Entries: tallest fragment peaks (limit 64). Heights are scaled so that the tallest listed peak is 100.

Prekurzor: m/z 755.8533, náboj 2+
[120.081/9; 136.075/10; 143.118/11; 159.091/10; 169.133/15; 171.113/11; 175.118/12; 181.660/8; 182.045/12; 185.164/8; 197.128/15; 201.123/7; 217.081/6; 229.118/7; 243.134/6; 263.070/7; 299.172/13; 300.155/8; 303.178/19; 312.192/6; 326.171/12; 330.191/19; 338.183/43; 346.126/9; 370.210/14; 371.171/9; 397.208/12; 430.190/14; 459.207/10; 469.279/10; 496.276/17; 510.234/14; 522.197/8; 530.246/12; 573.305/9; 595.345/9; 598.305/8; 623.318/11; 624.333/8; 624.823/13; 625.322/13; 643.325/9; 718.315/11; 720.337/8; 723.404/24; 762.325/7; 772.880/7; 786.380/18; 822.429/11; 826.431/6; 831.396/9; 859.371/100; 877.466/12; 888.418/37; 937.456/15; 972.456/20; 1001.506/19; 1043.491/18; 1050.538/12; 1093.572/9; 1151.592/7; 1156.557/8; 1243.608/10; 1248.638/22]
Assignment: DM[Oxidation]PTLDSFLHYR
Probability: 0.99
Runners-up: none in contention
PTMs: oxidation on M2
Formula: C67H99N17O21S
Theoretical neutral mass: 1509.6922 Da
Precursor mass error: -0.1 ppm
Intensity explained: 20%
Backbone bonds with an ion: 7 of 11
Protein: Oligoribonuclease (orn, P9WIU1)
Residues: 117-128
Species: Mycobacterium tuberculosis
Order taken from the database: D1-M2, S7-H10
Marked peaks: 175.118 [y1 +R]; 338.183 [y2 +Y]; 822.429 [y6]; 937.456 [y7 +D]; 1050.538 [y8 +L]; 1151.592 [y9 +T]; 1248.638 [y10 +P]; 624.823 [y10(2+)]; 263.070 [b2 +DM[Oxidation]]; 120.081 [immonium F]; 136.075 [immonium Y]; 625.322 [y10(2+) isotope]
Another precursor seems to contribute: VPVEAVQPGFSLAIPHDGDYR, 3+, precursor 756.39. Ions: 197.128 [b2]; 496.276 [b5]; 510.234 [y4]; 595.345 [b6]; 723.404 [b7]; 859.371 [y7]; 972.456 [y8]; 1043.491 [y9]; 1243.608 [y11]

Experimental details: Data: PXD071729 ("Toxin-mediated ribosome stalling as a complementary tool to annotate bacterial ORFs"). Organism of origin: Mycobacterium tuberculosis H37Rv. Cleavage enzyme: trypsin. Mass spectrometer: Orbitrap Eclipse.